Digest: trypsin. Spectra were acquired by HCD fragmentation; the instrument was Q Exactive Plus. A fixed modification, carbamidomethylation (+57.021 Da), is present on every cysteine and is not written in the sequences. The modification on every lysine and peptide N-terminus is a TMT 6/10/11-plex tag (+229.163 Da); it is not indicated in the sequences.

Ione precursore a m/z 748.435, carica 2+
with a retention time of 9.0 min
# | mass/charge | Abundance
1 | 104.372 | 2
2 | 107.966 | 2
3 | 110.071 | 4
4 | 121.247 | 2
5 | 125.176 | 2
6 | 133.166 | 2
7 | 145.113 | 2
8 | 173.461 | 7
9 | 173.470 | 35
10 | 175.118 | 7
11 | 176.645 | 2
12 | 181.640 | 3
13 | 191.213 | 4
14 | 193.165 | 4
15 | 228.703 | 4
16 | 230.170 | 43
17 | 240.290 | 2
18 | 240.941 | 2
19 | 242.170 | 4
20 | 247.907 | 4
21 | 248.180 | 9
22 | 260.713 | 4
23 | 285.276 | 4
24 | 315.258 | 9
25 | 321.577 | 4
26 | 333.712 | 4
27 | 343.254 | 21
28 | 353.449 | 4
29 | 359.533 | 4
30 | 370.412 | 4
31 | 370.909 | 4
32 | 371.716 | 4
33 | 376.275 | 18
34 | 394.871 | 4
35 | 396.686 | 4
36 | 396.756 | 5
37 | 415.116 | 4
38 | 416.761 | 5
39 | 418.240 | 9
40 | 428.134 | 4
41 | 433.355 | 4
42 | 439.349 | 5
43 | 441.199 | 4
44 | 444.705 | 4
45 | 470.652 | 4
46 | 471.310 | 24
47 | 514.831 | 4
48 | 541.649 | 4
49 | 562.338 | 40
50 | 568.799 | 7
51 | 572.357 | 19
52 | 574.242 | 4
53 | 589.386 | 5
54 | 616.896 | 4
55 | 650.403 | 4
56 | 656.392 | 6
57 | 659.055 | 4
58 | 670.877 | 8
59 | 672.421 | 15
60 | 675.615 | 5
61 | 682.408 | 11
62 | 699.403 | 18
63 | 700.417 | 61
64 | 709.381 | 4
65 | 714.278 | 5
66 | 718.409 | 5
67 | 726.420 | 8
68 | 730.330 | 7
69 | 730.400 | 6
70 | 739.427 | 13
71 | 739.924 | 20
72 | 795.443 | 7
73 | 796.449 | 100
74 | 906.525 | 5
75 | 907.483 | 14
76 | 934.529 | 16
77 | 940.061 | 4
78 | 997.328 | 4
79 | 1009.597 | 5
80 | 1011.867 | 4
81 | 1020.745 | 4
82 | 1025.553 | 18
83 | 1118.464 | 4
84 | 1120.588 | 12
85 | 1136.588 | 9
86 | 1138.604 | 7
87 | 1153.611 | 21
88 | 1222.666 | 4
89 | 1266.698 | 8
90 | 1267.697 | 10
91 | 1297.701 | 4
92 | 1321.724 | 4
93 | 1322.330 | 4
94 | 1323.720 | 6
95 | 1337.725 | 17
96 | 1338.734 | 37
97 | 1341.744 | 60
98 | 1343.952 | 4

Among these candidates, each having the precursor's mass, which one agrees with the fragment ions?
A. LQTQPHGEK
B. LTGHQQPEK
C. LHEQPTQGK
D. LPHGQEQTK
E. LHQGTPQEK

Option A. Matched b and y ions stand at 12 for A, 4 for B, 4 for C, 4 for D and 4 for E.

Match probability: 0.99
Peaks accounted for: 110.071: immonium H, 230.170: cleaved tag, 315.258: a(1), 343.254: b(1), 376.275: y(1), 471.310: b(2), 562.338: y(3), 568.799: y(8)-NH3(2+), 572.357: b(3), 672.421: a(4), 682.408: b(4)-H2O, 699.403: y(4), 700.417: b(4), 739.427: p-H2O(2+), 739.924: p-NH3(2+), 796.449: y(5), 907.483: y(6)-NH3, 934.529: b(6), 1025.553: y(7), 1120.588: b(8), 1136.588: y(8)-NH3, 1153.611: y(8)